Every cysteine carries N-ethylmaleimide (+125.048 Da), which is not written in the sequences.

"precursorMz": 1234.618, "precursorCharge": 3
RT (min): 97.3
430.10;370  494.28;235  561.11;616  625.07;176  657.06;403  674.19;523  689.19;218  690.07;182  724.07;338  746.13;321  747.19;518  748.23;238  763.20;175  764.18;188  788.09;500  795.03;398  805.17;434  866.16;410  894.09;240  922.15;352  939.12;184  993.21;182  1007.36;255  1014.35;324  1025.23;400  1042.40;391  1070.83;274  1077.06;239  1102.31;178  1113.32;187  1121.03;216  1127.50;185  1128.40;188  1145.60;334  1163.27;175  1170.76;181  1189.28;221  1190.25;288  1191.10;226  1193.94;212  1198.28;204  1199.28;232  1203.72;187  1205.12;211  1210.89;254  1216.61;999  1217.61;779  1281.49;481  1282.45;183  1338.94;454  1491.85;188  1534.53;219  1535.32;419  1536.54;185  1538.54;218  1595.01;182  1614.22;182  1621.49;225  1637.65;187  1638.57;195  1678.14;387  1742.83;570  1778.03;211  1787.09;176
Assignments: 1025.23 = y9; 1210.89 = y21++; 1491.85 = b14; 1203.72 = b22++; 1338.94 = b24++ +RD; 1535.32 = b27++ +NFM; 1614.22 = b29++ +SA; 1678.14 = b30++ +Q; 1742.83 = b31++ +E; 764.18 = y7 or y13++; 1281.49 = b12 or b23++
Top hit: RLNEILAANTGQPIEVIQ(+0.98)VDTERDNFMSAQEAK
Est. probability: 0.25
Runners-up: RLN(+0.98)EILAANTGQPIEVIQVDTERDNFMSAQEAK (0.20); RLNEILAAN(+0.98)TGQPIEVIQVDTERDNFMSAQEAK (0.10); RLNEILAANTGQPIEVIQVDTERDN(+0.98)FMSAQEAK (0.10); another sequence or form (0.35)
Measured neutral mass: 3700.832 Da

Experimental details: Protein cleavage by trypsin. Setup: Orbitrap Fusion Lumos, CID. Fragment tolerance: 0.5 m/z.